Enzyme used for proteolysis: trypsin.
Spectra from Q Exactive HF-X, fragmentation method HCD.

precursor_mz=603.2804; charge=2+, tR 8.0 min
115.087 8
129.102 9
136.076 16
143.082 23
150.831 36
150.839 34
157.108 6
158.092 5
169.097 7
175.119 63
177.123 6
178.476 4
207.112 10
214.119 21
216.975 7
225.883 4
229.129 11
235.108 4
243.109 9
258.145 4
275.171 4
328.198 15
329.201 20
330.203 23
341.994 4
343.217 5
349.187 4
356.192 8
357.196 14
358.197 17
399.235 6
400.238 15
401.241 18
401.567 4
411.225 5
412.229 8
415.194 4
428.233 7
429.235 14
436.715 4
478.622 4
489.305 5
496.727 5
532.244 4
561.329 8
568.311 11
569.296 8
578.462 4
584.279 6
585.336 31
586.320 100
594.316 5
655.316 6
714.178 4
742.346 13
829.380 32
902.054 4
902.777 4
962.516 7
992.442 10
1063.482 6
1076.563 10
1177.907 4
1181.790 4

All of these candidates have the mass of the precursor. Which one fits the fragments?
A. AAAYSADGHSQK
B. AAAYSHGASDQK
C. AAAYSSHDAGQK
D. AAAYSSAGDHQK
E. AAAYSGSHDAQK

D = AAAYSSAGDHQK.

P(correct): 0.99
Labelled peaks:
  115.09 a2
  129.10 y1-H2O
  136.08 imm. Y
  143.08 b2
  214.12 b3
  258.15 y2-NH3
  275.17 y2
  412.23 y3
  415.19 y8^2
  496.73 y9^2
  532.24 y10^2
  584.28 y5
  655.32 y6
  742.35 y7
  829.38 y8
  992.44 y9
  1063.48 y10